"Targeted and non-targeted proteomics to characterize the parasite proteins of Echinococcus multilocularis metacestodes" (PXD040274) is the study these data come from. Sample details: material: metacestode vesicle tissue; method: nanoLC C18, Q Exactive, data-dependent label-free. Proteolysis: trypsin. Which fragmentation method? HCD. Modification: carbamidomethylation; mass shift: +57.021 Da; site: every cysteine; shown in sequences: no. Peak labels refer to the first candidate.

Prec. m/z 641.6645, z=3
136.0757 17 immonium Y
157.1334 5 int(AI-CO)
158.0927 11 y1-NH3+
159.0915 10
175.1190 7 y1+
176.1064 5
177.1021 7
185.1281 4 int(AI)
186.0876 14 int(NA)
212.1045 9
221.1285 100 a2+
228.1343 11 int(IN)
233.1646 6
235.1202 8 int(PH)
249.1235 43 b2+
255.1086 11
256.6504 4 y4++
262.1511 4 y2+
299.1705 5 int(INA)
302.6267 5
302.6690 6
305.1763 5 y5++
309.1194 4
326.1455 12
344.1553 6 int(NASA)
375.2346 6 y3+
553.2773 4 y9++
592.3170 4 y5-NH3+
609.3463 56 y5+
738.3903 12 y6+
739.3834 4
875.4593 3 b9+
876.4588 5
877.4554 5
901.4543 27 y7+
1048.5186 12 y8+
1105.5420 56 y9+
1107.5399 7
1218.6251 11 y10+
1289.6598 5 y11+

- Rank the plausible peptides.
  TFINASAIGFYEPHLSR
Match probability: 0.99
Close rivals: nothing close

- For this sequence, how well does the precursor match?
  m/z (calc) = 641.6635; error = +1.6 ppm.

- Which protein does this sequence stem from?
  Epimerase family protein sdr39u1 (EmuJ_000708500, A0A068Y435), residues 167 to 183.